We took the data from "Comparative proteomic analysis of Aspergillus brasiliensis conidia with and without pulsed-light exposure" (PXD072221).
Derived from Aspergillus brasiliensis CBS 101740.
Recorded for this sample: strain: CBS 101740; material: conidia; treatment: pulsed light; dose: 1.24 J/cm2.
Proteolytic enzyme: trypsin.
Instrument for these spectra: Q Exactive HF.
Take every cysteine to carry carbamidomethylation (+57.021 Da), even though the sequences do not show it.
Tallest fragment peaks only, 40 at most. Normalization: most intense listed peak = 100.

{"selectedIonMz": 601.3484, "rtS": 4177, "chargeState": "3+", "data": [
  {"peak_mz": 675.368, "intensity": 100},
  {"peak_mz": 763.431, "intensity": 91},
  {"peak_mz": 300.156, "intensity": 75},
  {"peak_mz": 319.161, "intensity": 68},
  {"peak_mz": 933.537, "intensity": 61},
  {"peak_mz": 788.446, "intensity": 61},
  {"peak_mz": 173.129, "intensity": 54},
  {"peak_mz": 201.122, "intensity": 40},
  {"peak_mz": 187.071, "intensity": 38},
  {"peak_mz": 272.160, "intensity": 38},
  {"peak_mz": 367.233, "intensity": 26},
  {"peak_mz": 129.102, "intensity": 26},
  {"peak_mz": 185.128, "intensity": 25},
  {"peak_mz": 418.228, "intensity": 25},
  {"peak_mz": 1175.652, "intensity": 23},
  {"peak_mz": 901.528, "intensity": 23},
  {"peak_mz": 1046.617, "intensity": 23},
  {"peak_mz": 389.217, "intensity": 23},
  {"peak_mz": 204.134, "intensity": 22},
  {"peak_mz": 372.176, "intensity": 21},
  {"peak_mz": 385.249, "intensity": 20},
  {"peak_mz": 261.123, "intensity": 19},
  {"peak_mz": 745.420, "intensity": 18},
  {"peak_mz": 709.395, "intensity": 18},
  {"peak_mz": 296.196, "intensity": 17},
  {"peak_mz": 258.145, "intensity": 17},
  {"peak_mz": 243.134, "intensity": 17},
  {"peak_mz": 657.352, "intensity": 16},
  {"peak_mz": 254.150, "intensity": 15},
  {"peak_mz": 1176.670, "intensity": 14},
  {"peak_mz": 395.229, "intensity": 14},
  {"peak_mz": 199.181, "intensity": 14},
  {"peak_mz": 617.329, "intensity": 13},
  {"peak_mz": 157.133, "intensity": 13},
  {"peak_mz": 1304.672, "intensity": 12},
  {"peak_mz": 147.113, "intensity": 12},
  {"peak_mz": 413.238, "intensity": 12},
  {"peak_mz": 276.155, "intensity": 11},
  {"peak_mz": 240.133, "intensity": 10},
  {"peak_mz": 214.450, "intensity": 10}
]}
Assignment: ISIALEELGLPYKVEK
Confidence in the match: confident, 99%
Competing matches: -
Calculated monoisotopic mass: 1801.0237 Da | Error: -0.2 ppm | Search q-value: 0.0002 | Measured neutral mass: 1801.023 Da
Marked peaks: 147.113 (y1) | 276.155 (y2) | 763.431 (y6) | 933.537 (y8) | 1046.617 (y9) | 1175.652 (y10) | 709.395 (y12++) | 201.122 (b2) | 385.249 (b4) | 129.102 (y1-H2O) | 258.145 (y2-H2O) | 745.420 (y6-H2O) | 296.196 (b3-H2O) | 367.233 (b4-H2O) | 173.129 (a2) | 254.150 (int(SIA-H2O)) | 272.160 (int(SIA)) | 300.156 (int(ELG)) | 372.176 (int(LEE)) | 389.217 (int(PYK)) | 413.238 (int(ELGL)) | 617.329 (int(PYKVE))